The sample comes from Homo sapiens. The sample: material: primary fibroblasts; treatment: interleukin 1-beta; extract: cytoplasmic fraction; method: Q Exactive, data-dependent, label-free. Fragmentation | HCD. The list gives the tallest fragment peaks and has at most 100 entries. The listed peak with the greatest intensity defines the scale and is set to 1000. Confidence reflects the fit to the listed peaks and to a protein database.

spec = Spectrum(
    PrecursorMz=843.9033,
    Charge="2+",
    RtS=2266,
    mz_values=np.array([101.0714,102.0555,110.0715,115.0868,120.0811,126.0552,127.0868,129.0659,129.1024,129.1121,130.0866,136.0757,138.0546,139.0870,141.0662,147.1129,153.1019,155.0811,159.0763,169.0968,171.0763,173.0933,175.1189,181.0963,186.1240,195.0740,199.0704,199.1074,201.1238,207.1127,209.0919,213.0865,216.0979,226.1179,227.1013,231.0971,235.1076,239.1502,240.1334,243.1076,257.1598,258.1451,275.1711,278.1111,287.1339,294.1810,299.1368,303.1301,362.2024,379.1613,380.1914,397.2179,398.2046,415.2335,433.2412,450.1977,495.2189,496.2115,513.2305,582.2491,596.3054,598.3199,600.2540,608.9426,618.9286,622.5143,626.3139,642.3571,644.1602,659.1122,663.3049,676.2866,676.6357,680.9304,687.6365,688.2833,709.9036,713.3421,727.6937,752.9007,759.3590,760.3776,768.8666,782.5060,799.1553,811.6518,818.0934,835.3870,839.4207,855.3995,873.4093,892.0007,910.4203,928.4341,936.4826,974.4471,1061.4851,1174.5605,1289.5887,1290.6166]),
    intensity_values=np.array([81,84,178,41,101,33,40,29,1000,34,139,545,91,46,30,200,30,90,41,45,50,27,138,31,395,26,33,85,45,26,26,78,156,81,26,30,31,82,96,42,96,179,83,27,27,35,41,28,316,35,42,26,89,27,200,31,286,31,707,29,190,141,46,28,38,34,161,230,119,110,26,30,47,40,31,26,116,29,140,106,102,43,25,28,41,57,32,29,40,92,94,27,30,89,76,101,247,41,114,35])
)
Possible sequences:
1. [Gln->pyro-Glu]-QTGKDISTNYYASQK (99%)
PTMs: cyclisation to pyroglutamate on the N-terminus | Theoretical neutral mass: 1685.7897 Da | Cleavages seen: 12 of 14 | Source protein: Endoplasmin (HSP90B1, P14625) | Residues: 668-682 | Neutral mass: 1685.792 Da | Order not fixed by the main ion series: Q1-T2, G3-K4
Assignments: Q immonium 101.0714, y1-H2O 129.1024, y1-NH3 130.0866, Y immonium 136.0757, int TG-H2O 141.0662, y1 147.1129, int TG 159.0763, int GK 186.1240, b2-H2O 195.0740, int IS 201.1238, int YA-CO 207.1127, b2 213.0865, int TN 216.0979, int YA 235.1076, y2-H2O 257.1598, y2-NH3 258.1451, y2 275.1711, int NY 278.1111, int ASQ 287.1339, int STN 303.1301, y3 362.2024, int TNY 379.1613, b4-H2O 380.1914, b4 398.2046, y4-H2O 415.2335, y4 433.2412, int YASQ 450.1977, b5-H2O 495.2189, b5-NH3 496.2115, b5 513.2305, y5 596.3054, a6 598.3199, b6 626.3139, b12++ 663.3049, b7 713.3421, y6 759.3590, precursor-NH3++ 835.3870, y7-H2O 855.3995, y7 873.4093, b9-H2O 910.4203, b9 928.4341, y8 974.4471, y9 1061.4851, y10 1174.5605, y11 1289.5887